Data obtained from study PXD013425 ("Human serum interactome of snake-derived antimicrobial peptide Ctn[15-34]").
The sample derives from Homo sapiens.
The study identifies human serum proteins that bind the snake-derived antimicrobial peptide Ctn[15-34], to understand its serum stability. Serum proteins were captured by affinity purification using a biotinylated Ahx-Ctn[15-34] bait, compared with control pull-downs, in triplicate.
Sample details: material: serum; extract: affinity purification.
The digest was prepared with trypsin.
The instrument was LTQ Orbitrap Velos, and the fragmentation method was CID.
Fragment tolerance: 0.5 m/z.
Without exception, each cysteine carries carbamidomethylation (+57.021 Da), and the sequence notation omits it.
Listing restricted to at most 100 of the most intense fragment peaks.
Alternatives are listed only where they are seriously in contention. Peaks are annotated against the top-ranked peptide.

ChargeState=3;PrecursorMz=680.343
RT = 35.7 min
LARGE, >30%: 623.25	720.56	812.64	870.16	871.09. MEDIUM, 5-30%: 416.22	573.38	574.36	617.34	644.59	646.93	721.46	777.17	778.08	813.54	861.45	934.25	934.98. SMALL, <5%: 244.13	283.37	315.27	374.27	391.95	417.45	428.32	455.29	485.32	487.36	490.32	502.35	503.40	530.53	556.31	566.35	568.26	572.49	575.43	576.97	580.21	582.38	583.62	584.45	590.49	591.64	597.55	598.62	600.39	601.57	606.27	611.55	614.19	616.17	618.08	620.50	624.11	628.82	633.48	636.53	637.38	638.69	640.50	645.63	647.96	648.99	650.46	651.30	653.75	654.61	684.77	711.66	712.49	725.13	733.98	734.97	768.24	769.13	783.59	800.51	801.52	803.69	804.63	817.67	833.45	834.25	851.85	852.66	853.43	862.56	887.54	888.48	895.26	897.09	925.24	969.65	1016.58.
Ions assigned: none made
Suggested sequence: no peptide assigned
Measured neutral mass: 2038.007 Da